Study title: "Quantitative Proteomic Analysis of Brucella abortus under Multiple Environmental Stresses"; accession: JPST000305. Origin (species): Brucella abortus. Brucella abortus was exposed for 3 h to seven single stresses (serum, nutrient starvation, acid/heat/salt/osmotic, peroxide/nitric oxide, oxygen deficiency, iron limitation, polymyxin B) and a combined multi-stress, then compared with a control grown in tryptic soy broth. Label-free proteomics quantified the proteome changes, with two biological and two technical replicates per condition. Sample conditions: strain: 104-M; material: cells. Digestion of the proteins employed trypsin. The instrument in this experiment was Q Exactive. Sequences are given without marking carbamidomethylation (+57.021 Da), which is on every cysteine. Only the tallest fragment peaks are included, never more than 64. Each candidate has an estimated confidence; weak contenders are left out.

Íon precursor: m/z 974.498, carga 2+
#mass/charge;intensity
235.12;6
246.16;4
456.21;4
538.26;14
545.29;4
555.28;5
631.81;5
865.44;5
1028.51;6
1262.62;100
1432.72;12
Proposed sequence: VSESLGIPHYVLDYEAR
How sure: probable
Other candidates: none
Formula: C88H134N22O28
Theoretical neutral mass: 1946.9738 Da
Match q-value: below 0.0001
Observed mass: 1946.981 Da
Residues the ladder does not order: V1-L5, G6-I7, P8-H9, V11-D13, Y14-E15, A16-R17
Assignments:
ion	m/z
y10	1262.62
y4	538.26
y12	1432.72
y8	1028.51
int. PH	235.12
b6-18	555.28
y7	865.44
y10^2	631.81
y2	246.16